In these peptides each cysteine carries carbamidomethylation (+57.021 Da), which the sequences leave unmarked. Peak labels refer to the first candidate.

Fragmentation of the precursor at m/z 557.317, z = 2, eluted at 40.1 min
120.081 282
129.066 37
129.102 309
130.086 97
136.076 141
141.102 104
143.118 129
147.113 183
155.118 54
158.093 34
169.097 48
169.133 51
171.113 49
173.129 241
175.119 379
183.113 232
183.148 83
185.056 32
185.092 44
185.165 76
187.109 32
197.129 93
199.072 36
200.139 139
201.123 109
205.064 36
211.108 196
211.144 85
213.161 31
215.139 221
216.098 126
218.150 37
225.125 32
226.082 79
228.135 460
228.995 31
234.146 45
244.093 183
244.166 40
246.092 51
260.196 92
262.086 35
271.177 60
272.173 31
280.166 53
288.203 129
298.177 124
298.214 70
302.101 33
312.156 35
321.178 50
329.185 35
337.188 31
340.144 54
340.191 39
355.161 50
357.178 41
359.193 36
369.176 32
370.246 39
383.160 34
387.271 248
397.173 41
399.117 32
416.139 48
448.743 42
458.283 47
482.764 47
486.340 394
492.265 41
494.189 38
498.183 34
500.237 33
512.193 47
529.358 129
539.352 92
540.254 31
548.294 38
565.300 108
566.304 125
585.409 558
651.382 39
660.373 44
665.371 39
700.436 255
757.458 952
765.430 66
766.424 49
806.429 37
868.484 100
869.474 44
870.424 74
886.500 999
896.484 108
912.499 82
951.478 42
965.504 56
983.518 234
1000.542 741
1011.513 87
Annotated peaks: 158.093 y(1)-NH3 | 175.119 y(1) | 185.165 internal VI-CO | 200.139 a(2) | 211.108 b(2)-NH3 | 213.161 internal VI | 216.098 internal NE-CO | 226.082 internal NE-H2O | 228.135 b(2) | 244.093 internal NE | 271.177 y(2)-NH3 | 288.203 y(2) | 298.214 internal VVV | 302.101 internal EGD | 329.185 a(3) | 357.178 b(3) | 370.246 y(3)-NH3 | 387.271 y(3) | 397.173 b(4)-NH3 | 416.139 internal NEGD | 486.340 y(4) | 492.265 y(9)-NH3++ | 585.409 y(5) | 700.436 y(6) | 757.458 y(7) | 868.484 y(8)-H2O | 869.474 y(8)-NH3 | 886.500 y(8) | 983.518 y(9)-NH3 | 1000.542 y(9)
Call: INEGDVVVIR (99%)
Molecular formula: C48H84N14O16 | Calculated monoisotopic mass: 1112.6190 Da | Backbone bonds with an ion: 9 of 9 | Precursor neutral mass: 1112.619 Da | Order not fixed by the main ion series: none

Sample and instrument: Digest: trypsin. Instrument and fragmentation method: Orbitrap Exploris 480, HCD.